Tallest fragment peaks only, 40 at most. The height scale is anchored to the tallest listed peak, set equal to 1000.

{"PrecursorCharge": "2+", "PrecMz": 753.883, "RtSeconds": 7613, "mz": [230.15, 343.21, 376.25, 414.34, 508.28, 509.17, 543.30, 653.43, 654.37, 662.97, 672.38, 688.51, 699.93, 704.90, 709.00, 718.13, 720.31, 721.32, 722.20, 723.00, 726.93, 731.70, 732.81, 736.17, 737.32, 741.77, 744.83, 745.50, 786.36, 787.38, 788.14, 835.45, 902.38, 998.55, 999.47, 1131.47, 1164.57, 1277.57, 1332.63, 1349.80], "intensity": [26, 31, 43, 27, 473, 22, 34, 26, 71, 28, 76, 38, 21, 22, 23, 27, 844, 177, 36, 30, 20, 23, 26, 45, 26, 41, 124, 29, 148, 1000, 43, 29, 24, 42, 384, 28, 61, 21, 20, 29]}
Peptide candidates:
- [+229.1629]-LAQ[+0.9840]EDPDYGLR - 0.99
Modified residues: a TMT 6/10/11-plex tag on the N-terminus and deamidation on Q3
Monoisotopic mass: 1505.7565 Da
Matched intensity: 80%
Bonds covered: 7 of 10
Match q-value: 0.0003
Species: Rattus norvegicus
Precursor neutral mass: 1505.751 Da
Stretches of unproven order: P6-D7, Y8-L10
Assignments: 343.21 = b1, 414.34 = b2, 508.28 = y4, 509.17 = y4 M+1, 543.30 = b3, 654.37 = b4-H2O, 672.38 = b4, 720.31 = y6, 721.32 = y6 M+1, 744.83 = prec-H2O++, 787.38 = b5, 835.45 = y7, 999.47 = b7, 1164.57 = y10, 1332.63 = b10

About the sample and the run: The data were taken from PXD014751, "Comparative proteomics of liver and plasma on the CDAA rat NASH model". The sample was taken from Rattus norvegicus. Rats were fed a choline-deficient L-amino acid-defined (CDAA) diet with cholesterol to induce NASH or a choline-supplemented (CSAA) control diet, and liver and plasma were profiled by TMT proteomics at 12 weeks to find fibrosis-predictive plasma biomarkers. Healthy and diseased animals were distributed equally across TMT plexes, and the results were integrated with liver RNA-Seq and histology. Sample conditions: strain: Han Wistar (RjHan:WI); time: 12 weeks on diet; diet: CDAA and CSAA animals mixed in one TMT plex. Proteins were cut into peptides with trypsin. Run on Orbitrap Fusion Lumos, fragmented with CID. The fragment scans are low resolution (about ±0.5 m/z).